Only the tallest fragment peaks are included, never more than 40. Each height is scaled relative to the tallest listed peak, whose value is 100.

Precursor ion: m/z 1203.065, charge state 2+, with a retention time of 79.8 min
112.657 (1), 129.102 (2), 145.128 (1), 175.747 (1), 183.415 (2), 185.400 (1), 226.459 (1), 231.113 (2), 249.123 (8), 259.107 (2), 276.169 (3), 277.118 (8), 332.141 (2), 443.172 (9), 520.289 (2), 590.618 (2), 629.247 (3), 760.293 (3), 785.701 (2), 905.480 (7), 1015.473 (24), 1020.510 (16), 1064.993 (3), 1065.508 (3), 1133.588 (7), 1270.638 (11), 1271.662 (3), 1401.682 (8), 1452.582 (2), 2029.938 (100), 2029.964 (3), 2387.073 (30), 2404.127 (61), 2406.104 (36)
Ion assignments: {"231.113": "int. VM", "249.123": "a2", "259.107": "b2-H2O", "276.169": "y2", "277.118": "b2", "443.172": "int. PC[Carbamidomethyl]GQ", "520.289": "y4", "629.247": "int. PC[Carbamidomethyl]GQW", "905.480": "y8", "1015.473": "y17^2+", "1020.510": "y9", "1064.993": "y18^2+", "1133.588": "y10", "1270.638": "y11", "1401.682": "y12", "2029.938": "y17"}
Potential peptides: {"EFVPC[Carbamidomethyl]GQWMHIDATNVMITR": "fairly confident, 90%"}
PTMs: carbamidomethylation on C5 | Formula: C105H161N29O30S3 | Calculated mass: 2404.1126 Da | Organism: Drosophila melanogaster | Order taken from the database: E1-F2, P4-W8, A13-V16, M17-I18, T19-R20

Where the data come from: Biological source: Drosophila melanogaster. Conditions of this sample: strain: w1118; material: sperm from seminal vesicles; time: 7 days old; medium: cornmeal medium. Proteolysis was carried out with trypsin. The instrument in this experiment was Q Exactive.